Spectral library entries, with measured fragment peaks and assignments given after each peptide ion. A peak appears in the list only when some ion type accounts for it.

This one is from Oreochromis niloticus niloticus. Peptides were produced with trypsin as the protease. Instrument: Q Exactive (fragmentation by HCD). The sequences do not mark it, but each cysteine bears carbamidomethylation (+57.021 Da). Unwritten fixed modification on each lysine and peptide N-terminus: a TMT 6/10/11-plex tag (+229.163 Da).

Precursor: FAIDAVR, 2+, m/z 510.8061
112.087	101	imm(R-NH3)
120.081	110	imm(F)
157.109	32	y1-H2O
158.093	219	y1-NH3
175.119	877	y1
230.171	999	whole tag
257.161	87	y2-NH3
274.188	48	y2
300.156	48	internal AID
328.198	31	y3-NH3
345.225	605	y3
349.245	67	a1
377.240	143	b1
420.282	33	a2
443.226	33	y4-NH3
448.278	154	b2
460.252	34	y4
561.362	93	b3
644.369	137	y6
676.389	595	b4
747.426	235	b5
846.496	30	b6
Certainty: very high, 99%